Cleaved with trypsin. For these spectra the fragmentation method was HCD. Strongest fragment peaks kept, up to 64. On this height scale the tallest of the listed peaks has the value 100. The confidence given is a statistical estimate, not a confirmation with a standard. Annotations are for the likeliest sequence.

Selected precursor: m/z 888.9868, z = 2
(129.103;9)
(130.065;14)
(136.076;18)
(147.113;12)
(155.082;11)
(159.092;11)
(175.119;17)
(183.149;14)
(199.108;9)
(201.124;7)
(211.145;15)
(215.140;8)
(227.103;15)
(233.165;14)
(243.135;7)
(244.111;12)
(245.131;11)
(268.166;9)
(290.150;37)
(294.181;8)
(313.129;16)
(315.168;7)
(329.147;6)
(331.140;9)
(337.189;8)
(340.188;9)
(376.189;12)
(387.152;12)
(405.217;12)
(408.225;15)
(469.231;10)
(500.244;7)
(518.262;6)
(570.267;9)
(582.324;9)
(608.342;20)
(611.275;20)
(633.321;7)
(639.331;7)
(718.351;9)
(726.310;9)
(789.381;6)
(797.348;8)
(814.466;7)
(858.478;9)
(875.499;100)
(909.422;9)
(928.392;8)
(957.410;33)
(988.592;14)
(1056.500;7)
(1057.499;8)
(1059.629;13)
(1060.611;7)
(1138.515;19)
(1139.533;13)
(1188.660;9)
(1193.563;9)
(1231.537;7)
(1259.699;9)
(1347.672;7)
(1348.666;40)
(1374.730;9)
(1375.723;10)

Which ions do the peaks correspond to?
147.11 y1 | 294.18 y2 | 408.23 y3 | 608.34 y5 | 875.50 y8 | 988.59 y9 | 1059.63 y10 | 1188.66 y11 | 1259.70 y12 | 1374.73 y13 | 290.15 b3 | 518.26 b5 | 789.38 b8 | 129.10 y1-H2O | 858.48 y8-NH3 | 268.17 internal LPG | 315.17 internal SLN | 376.19 internal FID | 387.15 internal DAEA | 582.32 internal PGISLN | 1375.72 y13 isotope

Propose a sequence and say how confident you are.
1. AAFIDAEALPGISLNFK	0.99